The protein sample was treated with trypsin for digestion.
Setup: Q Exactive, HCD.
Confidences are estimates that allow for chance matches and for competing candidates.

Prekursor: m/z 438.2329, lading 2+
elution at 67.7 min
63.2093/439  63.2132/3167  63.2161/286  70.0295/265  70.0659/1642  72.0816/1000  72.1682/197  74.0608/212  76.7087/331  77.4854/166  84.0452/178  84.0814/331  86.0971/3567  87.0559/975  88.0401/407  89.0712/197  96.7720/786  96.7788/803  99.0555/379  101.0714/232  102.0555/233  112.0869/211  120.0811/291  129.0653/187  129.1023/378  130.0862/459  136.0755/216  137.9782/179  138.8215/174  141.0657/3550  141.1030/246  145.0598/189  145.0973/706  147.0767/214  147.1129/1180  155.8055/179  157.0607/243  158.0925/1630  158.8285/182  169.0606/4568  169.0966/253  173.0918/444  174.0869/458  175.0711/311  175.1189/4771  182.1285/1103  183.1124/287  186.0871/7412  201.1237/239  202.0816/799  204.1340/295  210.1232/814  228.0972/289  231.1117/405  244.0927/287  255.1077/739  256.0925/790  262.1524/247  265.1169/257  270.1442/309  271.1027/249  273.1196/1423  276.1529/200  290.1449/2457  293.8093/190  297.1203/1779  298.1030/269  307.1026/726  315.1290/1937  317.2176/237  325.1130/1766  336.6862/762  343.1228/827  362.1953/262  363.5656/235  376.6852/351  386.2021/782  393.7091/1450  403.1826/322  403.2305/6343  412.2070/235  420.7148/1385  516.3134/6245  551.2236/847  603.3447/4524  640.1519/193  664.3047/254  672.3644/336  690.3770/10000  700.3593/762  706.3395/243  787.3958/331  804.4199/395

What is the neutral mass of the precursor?
It is 874.451 Da, since (m/z − 1.00728) × 2 gives that value.

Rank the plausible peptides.
ANSSLLDR
ID confidence: 99%

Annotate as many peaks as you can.
86.0971 is imm. L/I; 87.0559 is imm. N; 88.0401 is imm. D; 112.0869 is imm. R-NH3; 147.0767 is int(SS-CO); 157.0607 is int(SS-H2O); 158.0925 is a2; 169.0606 is b2-NH3; 174.0869 is int(NS-CO); 175.0711 is int(SS); 175.1189 is y1; 183.1124 is int(SL-H2O); 186.0871 is b2; 201.1237 is int(SL); 202.0816 is int(NS); 255.1077 is b3-H2O; 256.0925 is b3-NH3; 273.1196 is b3; 290.1449 is y2; 336.6862 is y6-H2O 2+; 343.1228 is b4-NH3; 386.2021 is y3-NH3; 393.7091 is y7-H2O 2+; 403.2305 is y3; 516.3134 is y4; 603.3447 is y5; 672.3644 is y6-H2O; 690.3770 is y6; 787.3958 is y7-NH3; 804.4199 is y7

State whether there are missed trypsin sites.
Count: 0.

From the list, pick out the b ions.
b2 and b3.

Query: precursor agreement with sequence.
+0.5 ppm, based on a calculated m/z of 438.2327.

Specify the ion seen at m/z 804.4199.
m/z 804.4199: y7, the last 7 residues (NSSLLDR), charge 1+.